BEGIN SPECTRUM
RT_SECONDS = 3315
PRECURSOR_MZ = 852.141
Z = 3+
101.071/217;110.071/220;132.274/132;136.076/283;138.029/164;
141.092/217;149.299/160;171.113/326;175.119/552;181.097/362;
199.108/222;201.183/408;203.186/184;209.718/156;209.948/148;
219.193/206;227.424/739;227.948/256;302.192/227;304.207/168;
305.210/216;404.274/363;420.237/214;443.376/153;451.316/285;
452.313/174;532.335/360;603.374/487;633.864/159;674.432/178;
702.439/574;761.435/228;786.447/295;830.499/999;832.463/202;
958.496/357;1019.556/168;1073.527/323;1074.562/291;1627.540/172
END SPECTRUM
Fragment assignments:
175.119 → y1+ +R
786.447 → y7+
958.496 → y9+ +GD
1073.527 → y10+ +D
404.274 → b1+ +(itraq8)-V
532.335 → b2+ +Q
603.374 → b3+ +A
702.439 → b4+ +V
830.499 → b5+ +Q
101.071 → immonium Q
305.210 → whole tag
Ranked matches:
- (itraq8)-VQAVQPTLVLQDGDVINLGDR: 0.90
Matched intensity: 41%; Backbone bonds with an ion: 9 of 20; Observed mass: 2553.401 Da; Order taken from the database: P6-Q11, G13-D14, V15-D20

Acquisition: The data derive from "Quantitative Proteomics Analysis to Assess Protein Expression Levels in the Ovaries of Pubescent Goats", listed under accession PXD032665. The sample was sourced from Capra hircus. For digestion, trypsin was used. Run on Q Exactive HF.